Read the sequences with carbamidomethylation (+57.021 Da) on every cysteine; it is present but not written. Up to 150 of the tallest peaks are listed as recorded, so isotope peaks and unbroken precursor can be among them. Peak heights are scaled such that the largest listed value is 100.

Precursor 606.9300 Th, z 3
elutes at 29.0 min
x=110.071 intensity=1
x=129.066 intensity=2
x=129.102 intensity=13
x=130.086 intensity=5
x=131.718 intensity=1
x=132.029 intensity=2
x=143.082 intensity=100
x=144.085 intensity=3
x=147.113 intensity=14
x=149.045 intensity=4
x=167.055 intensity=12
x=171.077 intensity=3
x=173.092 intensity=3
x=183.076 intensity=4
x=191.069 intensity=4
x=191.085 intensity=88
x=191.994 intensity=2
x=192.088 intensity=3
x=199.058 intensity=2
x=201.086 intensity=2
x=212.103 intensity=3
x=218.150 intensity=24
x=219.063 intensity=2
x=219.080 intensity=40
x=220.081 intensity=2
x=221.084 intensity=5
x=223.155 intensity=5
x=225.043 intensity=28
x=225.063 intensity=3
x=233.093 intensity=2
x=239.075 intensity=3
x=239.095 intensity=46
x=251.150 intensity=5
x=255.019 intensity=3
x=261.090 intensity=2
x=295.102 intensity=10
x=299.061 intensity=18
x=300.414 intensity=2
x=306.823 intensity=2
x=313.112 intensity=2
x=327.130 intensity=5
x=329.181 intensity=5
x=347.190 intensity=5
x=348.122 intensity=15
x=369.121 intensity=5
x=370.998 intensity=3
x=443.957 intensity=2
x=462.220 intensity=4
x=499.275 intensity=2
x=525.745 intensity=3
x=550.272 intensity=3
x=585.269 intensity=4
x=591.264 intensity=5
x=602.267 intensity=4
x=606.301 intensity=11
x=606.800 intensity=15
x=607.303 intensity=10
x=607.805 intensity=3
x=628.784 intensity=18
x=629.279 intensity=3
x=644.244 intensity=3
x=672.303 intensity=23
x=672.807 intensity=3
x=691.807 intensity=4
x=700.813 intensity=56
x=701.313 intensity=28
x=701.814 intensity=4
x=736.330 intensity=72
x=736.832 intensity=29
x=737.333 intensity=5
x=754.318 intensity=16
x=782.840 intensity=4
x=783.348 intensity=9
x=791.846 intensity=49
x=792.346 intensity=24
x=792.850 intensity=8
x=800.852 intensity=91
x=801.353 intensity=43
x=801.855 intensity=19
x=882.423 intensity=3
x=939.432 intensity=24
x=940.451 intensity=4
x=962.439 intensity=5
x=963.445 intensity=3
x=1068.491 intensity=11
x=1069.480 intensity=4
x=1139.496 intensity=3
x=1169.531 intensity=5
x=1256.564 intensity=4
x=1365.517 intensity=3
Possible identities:
#1 SMEAGSSTEGKYEDEAK (99%)
Modifications: none
Formula: C73H115N19O33S
Cleavages seen: 14 of 16
Protein match: Solute carrier family 23 member 2 (SLC23A2, Q9UGH3)
Species: Homo sapiens
Measured neutral mass: 1817.768 Da
Residues the ladder does not order: S1-M2, E9-G10
Marked peaks: y1 = 147.113 | y2 = 218.150 | y3 = 347.190 | y4 = 462.220 | y5 = 591.264 | y6 = 754.318 | y7 = 882.423 | y9 = 1068.491 | y10 = 1169.531 | y10^2+ = 585.269 | y11 = 1256.564 | y11^2+ = 628.784 | y12^2+ = 672.303 | y13^2+ = 700.813 | y14^2+ = 736.330 | y15^2+ = 800.852 | b2 = 219.080 | b3 = 348.122 | y1-18 = 129.102 | y1-17 = 130.086 | y3-18 = 329.181 | y9-18^2+ = 525.745 | y13-18^2+ = 691.807 | y15-18^2+ = 791.846 | a2 = 191.085 | AG internal = 129.066 | EA-28 internal = 173.092 | EA-18 internal = 183.076 | EA internal = 201.086 | ME-28 internal = 233.093 | ME internal = 261.090 | a2 isotope = 192.088 | b2 isotope = 220.081 | y12^2+ isotope = 672.807 | y13^2+ isotope = 701.313 | y13^2+ 2nd isotope = 701.814 | y14^2+ isotope = 736.832 | y14^2+ 2nd isotope = 737.333 | y15-18^2+ isotope = 792.346 | y15-18^2+ 2nd isotope = 792.850 | y15^2+ isotope = 801.353 | y15^2+ 2nd isotope = 801.855

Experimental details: Sample: Homo sapiens. Enzyme: trypsin. The technique used to fragment the peptides was HCD.